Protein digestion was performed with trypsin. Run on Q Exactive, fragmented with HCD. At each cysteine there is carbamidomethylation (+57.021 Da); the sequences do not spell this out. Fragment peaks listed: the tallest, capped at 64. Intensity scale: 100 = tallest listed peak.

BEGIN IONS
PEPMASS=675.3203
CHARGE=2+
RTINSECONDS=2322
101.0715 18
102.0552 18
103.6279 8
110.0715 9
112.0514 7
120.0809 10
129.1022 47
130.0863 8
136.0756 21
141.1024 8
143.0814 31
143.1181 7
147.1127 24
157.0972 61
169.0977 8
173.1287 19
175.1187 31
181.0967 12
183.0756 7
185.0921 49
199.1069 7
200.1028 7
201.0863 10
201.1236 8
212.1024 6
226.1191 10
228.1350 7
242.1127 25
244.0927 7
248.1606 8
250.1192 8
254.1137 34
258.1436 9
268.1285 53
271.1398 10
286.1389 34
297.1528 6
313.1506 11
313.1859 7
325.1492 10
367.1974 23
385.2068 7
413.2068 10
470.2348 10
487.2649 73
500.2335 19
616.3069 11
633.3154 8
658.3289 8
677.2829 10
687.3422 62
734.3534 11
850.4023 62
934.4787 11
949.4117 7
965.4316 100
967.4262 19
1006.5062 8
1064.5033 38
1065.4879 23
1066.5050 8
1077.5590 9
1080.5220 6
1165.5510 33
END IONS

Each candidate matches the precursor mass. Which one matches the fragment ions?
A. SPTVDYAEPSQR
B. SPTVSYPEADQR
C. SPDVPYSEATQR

Choose A, SPTVDYAEPSQR. Ion matches (b and y): 12 for A, 7 for B and 3 for C.

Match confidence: secure, 99%
Interpreted peaks: {"101.0715": "Imm-Q", "102.0552": "Imm-E", "136.0756": "Imm-Y", "157.0972": "a2", "173.1287": "internal TV-CO", "175.1187": "y1", "181.0967": "internal PT-H2O", "183.0756": "internal AE-H2O", "185.0921": "b2", "199.1069": "internal PT", "201.0863": "internal AE", "201.1236": "internal TV", "258.1436": "a3", "268.1285": "b3-H2O", "286.1389": "b3", "313.1506": "internal PSQ", "367.1974": "b4-H2O", "385.2068": "b4", "470.2348": "y4-NH3", "487.2649": "y4", "500.2335": "b5", "616.3069": "y5", "687.3422": "y6", "850.4023": "y7", "965.4316": "y8", "1064.5033": "y9", "1165.5510": "y10"}